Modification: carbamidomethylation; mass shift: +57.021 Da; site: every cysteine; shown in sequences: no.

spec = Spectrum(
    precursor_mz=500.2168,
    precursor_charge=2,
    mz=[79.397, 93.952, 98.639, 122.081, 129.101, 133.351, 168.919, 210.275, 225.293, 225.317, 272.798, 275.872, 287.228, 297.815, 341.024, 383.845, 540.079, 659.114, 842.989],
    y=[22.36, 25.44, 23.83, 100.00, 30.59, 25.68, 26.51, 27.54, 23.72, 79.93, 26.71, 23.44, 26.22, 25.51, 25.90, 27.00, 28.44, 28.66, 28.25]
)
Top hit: KM[+15.9949]TDDM[+15.9949]AR [0.60]; anything else [0.40]
Identified fragments: no assignments

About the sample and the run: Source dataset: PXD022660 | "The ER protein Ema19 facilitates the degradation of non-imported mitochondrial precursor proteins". The study covers Chlamydomonas reinhardtii and Saccharomyces cerevisiae. Digestion was done with trypsin. Spectra from Q Exactive HF. Charge deconvolution was applied to those fragments whose charge was readable.